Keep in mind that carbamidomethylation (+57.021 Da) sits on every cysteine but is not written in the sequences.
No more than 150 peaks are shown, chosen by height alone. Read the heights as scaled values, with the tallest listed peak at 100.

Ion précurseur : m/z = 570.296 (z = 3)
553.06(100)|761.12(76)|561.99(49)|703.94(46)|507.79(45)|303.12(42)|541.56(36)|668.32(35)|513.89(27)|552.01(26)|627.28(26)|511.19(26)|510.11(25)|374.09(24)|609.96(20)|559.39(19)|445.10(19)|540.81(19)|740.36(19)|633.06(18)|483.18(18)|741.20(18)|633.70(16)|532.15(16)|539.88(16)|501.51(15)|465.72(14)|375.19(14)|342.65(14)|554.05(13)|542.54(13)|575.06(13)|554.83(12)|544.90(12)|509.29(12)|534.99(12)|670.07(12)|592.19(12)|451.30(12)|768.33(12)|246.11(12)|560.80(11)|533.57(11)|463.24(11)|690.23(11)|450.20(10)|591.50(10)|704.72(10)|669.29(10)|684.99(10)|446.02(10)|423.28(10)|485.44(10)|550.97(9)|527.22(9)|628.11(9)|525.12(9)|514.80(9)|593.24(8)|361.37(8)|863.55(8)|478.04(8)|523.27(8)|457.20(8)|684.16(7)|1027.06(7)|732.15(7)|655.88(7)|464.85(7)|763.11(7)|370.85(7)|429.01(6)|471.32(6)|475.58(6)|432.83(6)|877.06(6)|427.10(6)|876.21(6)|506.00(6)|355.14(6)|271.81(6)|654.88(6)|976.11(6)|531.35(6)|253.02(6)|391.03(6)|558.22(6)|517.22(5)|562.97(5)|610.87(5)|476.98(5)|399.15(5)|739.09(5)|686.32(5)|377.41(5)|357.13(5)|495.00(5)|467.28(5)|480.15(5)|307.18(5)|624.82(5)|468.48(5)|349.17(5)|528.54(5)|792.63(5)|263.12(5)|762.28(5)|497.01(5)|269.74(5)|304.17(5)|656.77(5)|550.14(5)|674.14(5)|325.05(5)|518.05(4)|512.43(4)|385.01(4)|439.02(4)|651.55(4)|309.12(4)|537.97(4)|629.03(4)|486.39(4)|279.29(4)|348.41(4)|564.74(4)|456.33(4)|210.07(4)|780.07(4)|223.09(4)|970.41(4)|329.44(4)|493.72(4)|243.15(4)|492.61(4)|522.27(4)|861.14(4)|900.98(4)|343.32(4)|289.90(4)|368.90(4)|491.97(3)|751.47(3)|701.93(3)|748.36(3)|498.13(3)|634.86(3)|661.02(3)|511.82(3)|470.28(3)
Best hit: GMPLEVITEFFAAGAR - 0.99
Modified residues: none
Molecular formula: C78H121N19O22S
Share of listed intensity explained: 26%
Precursor neutral mass: 1707.866 Da
Stretches of unproven order: G1-M2, P3-L4, T8-E9
Identified fragments:
y2 246.11
y3 303.12
y4 374.09
b4 399.15
y5 445.10
y10(2+) 541.56
b10(2+) 559.39
y11(2+) 591.50
y6 592.19
b6 627.28
b6+i 628.11
b11(2+) 633.06
b12(2+) 668.32
b13(2+) 703.94
b7 740.36
y14(2+) 761.12
b15(2+) 768.33
b9 970.41

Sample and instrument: Digest: trypsin. Precursor fragmentation: CID. Fragment masses are of low resolution, good to about 0.5 m/z.